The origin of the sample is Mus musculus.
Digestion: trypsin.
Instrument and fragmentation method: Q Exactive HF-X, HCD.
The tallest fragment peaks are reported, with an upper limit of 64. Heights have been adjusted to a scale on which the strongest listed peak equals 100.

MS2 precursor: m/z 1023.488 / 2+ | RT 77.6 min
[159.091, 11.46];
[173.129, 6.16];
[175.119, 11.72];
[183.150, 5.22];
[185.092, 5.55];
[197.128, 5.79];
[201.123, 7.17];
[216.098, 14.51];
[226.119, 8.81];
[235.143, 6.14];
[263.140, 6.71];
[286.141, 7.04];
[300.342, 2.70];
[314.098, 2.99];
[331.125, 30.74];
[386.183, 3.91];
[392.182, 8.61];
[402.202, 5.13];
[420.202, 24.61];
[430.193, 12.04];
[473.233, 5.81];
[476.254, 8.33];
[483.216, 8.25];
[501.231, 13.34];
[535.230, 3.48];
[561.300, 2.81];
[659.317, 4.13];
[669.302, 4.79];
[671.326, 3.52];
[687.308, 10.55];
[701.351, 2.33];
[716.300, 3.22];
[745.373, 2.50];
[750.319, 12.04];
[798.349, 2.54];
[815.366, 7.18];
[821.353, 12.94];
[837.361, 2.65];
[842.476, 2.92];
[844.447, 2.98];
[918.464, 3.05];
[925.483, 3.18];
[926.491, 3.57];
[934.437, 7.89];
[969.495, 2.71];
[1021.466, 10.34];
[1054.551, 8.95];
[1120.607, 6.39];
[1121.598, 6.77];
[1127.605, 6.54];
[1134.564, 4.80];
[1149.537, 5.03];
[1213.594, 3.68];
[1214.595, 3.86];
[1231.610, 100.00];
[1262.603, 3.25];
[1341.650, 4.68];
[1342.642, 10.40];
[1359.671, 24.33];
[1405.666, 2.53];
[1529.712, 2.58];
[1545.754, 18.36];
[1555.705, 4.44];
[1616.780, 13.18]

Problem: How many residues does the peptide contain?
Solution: Number of residues: 20.

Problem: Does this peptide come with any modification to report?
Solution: Nope.

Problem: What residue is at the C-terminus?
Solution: It is arginine (R).

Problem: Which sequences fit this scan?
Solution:
#1 SQDVAWQPLSLAGSADGMGR (0.99)

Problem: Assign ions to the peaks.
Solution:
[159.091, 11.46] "W immonium";
[173.129, 6.16] "internal-LS-CO";
[175.119, 11.72] "y1";
[183.150, 5.22] "?";
[185.092, 5.55] "?";
[197.128, 5.79] "?";
[201.123, 7.17] "internal-LS";
[216.098, 14.51] "b2";
[226.119, 8.81] "internal-QP";
[235.143, 6.14] "?";
[263.140, 6.71] "?";
[286.141, 7.04] "internal-DVA";
[300.342, 2.70] "?";
[314.098, 2.99] "b3-NH3";
[331.125, 30.74] "b3";
[386.183, 3.91] "internal-AWQ";
[392.182, 8.61] "?";
[402.202, 5.13] "a4";
[420.202, 24.61] "y4";
[430.193, 12.04] "b4";
[473.233, 5.81] "a5";
[476.254, 8.33] "?";
[483.216, 8.25] "b5-H2O";
[501.231, 13.34] "b5";
[535.230, 3.48] "y5";
[561.300, 2.81] "?";
[659.317, 4.13] "a6";
[669.302, 4.79] "b6-H2O";
[671.326, 3.52] "y14-H2O^2+";
[687.308, 10.55] "b6";
[701.351, 2.33] "?";
[716.300, 3.22] "?";
[745.373, 2.50] "?";
[750.319, 12.04] "y8";
[798.349, 2.54] "b7-NH3";
[815.366, 7.18] "b7";
[821.353, 12.94] "y9";
[837.361, 2.65] "?";
[842.476, 2.92] "?";
[844.447, 2.98] "?";
[918.464, 3.05] "?";
[925.483, 3.18] "?";
[926.491, 3.57] "?";
[934.437, 7.89] "y10";
[969.495, 2.71] "?";
[1021.466, 10.34] "y11";
[1054.551, 8.95] "?";
[1120.607, 6.39] "?";
[1121.598, 6.77] "?";
[1127.605, 6.54] "?";
[1134.564, 4.80] "y12";
[1149.537, 5.03] "?";
[1213.594, 3.68] "y13-H2O";
[1214.595, 3.86] "y13-NH3";
[1231.610, 100.00] "y13";
[1262.603, 3.25] "?";
[1341.650, 4.68] "y14-H2O";
[1342.642, 10.40] "y14-NH3";
[1359.671, 24.33] "y14";
[1405.666, 2.53] "?";
[1529.712, 2.58] "?";
[1545.754, 18.36] "y15";
[1555.705, 4.44] "?";
[1616.780, 13.18] "y16"